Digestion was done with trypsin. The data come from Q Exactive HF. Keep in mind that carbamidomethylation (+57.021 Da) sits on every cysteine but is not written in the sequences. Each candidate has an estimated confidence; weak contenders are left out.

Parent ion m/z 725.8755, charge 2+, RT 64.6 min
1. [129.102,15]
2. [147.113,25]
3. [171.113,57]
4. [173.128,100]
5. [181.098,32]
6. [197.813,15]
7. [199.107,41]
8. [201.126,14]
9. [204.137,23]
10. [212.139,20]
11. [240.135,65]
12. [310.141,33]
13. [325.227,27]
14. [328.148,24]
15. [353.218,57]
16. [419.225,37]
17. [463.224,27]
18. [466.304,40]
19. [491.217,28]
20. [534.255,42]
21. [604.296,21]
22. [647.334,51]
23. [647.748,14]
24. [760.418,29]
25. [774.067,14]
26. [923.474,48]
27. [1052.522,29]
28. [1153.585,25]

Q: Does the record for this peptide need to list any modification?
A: The answer is no.

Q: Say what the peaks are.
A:
y1-H2O 129.102
y1 147.113
internal PT-CO 171.113
a2 173.128
internal PT-H2O 181.098
internal PT 199.107
b2 201.126
y2 204.137
internal PTE-H2O 310.141
internal PTE 328.148
y4 419.225
internal PTEY 491.217
y5 534.255
internal PTEYL 604.296
y6 647.334
y7 760.418
y8 923.474
y9 1052.522
y10 1153.585

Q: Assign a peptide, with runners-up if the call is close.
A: {"SIPTEYLIDSQGK": "99%"}

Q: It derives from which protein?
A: Thioredoxin family protein (SPD_0886, A0A0H2ZRJ5, Streptococcus pneumoniae), residues 151 to 163.

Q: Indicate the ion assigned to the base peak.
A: What appears at m/z 173.128 is a2, namely the first 2 residues (SI), charge 1+, minus CO.

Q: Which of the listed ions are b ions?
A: b2.

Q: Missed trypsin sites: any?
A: None.